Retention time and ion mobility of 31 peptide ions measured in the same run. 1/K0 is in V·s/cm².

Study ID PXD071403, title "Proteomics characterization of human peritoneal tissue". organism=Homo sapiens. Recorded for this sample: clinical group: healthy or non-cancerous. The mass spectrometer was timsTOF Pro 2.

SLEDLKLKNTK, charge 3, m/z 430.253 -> 1/K0 0.747, RT 15.3 min
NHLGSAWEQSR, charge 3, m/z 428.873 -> 1/K0 0.696, RT 13.0 min
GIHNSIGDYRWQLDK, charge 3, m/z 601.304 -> 1/K0 0.808, RT 36.2 min
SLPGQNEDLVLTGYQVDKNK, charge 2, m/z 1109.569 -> 1/K0 1.195, RT 44.6 min
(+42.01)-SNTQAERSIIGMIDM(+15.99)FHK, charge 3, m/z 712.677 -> 1/K0 0.941, RT 74.8 min
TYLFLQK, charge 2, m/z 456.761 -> 1/K0 0.800, RT 42.6 min
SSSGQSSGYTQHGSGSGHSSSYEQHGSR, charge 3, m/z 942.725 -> 1/K0 0.976, RT 4.8 min
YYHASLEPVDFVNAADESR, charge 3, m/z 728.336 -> 1/K0 0.902, RT 54.7 min
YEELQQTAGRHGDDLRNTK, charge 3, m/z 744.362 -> 1/K0 0.914, RT 11.3 min
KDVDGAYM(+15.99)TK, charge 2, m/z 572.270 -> 1/K0 0.865, RT 4.6 min
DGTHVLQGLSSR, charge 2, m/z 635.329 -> 1/K0 0.919, RT 24.4 min
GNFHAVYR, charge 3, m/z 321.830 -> 1/K0 0.692, RT 9.0 min
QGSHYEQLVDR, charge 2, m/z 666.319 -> 1/K0 0.941, RT 15.1 min
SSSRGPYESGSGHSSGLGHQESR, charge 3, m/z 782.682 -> 1/K0 0.898, RT 5.2 min
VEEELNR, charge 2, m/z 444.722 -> 1/K0 0.777, RT 6.6 min
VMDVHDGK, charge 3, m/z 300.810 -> 1/K0 0.697, RT 4.5 min
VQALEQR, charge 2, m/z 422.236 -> 1/K0 0.765, RT 6.0 min
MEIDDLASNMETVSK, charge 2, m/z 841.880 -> 1/K0 1.048, RT 57.5 min
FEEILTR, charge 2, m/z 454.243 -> 1/K0 0.822, RT 29.4 min
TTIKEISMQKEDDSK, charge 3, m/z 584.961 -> 1/K0 0.838, RT 12.3 min
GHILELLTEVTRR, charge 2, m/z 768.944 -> 1/K0 1.069, RT 61.0 min
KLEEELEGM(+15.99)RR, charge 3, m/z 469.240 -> 1/K0 0.775, RT 10.0 min
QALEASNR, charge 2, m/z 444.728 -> 1/K0 0.777, RT 4.4 min
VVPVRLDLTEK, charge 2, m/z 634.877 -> 1/K0 0.969, RT 34.0 min
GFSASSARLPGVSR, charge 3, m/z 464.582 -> 1/K0 0.778, RT 28.1 min
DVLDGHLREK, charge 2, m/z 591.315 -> 1/K0 0.911, RT 14.3 min
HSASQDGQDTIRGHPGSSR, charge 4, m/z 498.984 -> 1/K0 0.811, RT 4.9 min
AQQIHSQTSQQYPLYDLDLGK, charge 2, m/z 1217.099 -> 1/K0 1.290, RT 50.3 min
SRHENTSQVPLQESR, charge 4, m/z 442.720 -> 1/K0 0.783, RT 6.3 min
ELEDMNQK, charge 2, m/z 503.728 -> 1/K0 0.810, RT 8.4 min
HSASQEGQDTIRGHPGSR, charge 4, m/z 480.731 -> 1/K0 0.783, RT 5.0 min